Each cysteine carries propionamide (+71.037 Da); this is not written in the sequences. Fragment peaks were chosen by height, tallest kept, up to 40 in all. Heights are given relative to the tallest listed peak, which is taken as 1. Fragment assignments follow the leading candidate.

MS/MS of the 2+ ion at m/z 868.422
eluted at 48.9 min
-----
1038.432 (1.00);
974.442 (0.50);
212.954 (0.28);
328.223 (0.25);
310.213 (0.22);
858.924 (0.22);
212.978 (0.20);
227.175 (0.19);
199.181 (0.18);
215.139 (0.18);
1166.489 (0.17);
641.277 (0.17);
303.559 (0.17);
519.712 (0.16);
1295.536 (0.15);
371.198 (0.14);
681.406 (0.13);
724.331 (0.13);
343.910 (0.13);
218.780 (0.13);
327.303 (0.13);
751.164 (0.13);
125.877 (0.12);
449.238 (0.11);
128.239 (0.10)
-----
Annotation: 199.181 a2; 215.139 internal LT; 227.175 b2; 310.213 b3-H2O; 328.223 b3; 641.277 y5; 1038.432 y9; 1166.489 y10; 1295.536 y11
Proposed peptide: LLTLEQPQGDSMM(ox)TR [low, 50%] or LLTLEQPQGDSM(ox)MTR [low, 40%]
Protein match: COMTD1 protein (COMTD1, A4IFU3)
Position in protein: 74-88
Neutral mass: 1734.829 Da

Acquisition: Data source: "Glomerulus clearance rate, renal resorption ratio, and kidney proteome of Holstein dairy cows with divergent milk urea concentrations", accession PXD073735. Biological source: Bos taurus. Conditions of this sample: strain: German Holstein; material: kidney cortex and medulla; medium: total mixed ration, 15% crude protein. Digestion protease: trypsin. Acquired on Q Exactive HF.